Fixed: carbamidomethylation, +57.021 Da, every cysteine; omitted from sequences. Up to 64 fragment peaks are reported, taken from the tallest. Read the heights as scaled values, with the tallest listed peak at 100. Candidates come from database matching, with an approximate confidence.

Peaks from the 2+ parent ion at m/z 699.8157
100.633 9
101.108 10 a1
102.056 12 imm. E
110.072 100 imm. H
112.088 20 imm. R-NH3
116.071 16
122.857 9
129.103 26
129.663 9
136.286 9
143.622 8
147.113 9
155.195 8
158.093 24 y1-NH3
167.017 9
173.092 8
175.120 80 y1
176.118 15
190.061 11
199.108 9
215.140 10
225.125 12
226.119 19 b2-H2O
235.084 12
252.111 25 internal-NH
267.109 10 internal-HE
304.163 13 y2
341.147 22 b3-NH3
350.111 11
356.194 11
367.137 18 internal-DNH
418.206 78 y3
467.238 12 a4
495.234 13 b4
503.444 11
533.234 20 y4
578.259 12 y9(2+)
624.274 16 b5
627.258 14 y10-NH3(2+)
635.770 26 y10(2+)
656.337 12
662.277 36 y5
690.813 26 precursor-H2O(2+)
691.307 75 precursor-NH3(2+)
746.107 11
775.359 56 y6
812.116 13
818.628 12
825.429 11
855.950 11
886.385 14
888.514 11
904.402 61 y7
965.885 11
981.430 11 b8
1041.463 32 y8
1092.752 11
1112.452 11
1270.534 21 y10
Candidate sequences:
1) KDNHELEDNER, probability 99%
Elemental formula: C55H87N19O24
Calculated monoisotopic mass: 1397.6171 Da
Matched intensity: 71%
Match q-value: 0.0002

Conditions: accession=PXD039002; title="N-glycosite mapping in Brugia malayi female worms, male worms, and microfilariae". organism=Brugia malayi. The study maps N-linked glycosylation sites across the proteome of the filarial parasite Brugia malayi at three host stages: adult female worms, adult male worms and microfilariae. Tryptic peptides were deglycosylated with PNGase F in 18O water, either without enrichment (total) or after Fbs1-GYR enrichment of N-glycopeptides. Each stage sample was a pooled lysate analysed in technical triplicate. Conditions of this sample: material: whole worms; time: adult male; treatment: PNGase F deglycosylation in 18O water; extract: total tryptic peptides (no enrichment). The proteins had been digested by trypsin. The spectra were recorded on Q Exactive.